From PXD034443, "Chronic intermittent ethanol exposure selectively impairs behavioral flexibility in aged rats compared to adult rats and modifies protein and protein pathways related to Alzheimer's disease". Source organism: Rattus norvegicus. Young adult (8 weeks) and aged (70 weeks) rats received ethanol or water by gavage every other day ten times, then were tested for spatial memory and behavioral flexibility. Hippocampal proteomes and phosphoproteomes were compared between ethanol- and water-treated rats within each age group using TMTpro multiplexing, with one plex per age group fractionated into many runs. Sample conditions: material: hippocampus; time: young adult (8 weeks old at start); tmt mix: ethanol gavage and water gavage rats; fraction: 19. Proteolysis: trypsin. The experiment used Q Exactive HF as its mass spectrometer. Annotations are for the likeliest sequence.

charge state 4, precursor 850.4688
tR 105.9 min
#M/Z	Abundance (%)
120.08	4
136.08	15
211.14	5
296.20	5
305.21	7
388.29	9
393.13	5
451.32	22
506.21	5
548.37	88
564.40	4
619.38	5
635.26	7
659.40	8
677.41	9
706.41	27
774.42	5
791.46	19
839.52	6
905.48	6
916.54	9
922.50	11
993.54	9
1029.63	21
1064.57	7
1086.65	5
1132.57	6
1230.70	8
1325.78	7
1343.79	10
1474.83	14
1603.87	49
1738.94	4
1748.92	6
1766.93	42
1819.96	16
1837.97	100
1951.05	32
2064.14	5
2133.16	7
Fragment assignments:
- y1 +K[TMTpro], 451.32
- y2 +P, 548.37
- y3 +E, 677.41
- y4 +N, 791.46
- y5 +M, 922.50
- y6 +A, 993.54
- y7 +A, 1064.57
- b4, 706.41
- b6 +PL, 916.54
- b7 +L, 1029.63
- b8 +G, 1086.65
- b10 +GS, 1230.70
- b11 +L, 1343.79
- b12 +M, 1474.83
- b13 +E, 1603.87
- b14 +Y, 1766.93
- b15 +A, 1837.97
- b16 +I, 1951.05
- b17 +L, 2064.14
- y3-H2O, 659.40
- y4-NH3, 774.42
- y5-NH3, 905.48
- b11-H2O, 1325.78
- b14-H2O, 1748.92
- b15-H2O, 1819.96
- b18-H2O, 2133.16
- a14, 1738.94
- internal PL, 211.14
- internal GEK[TMTpro], 619.38
- immonium Y, 136.08
- intact tag, 305.21
Peptide: SGEK[TMTpro]PLLGGSLMEYAILSAIAAMNEPK[TMTpro], probability 99%
Mods: a TMTpro tag on K4 and a TMTpro tag on K27
Monoisotopic mass: 3397.8486 Da
Error: -0.7 ppm
Cleavages seen: 19 of 26
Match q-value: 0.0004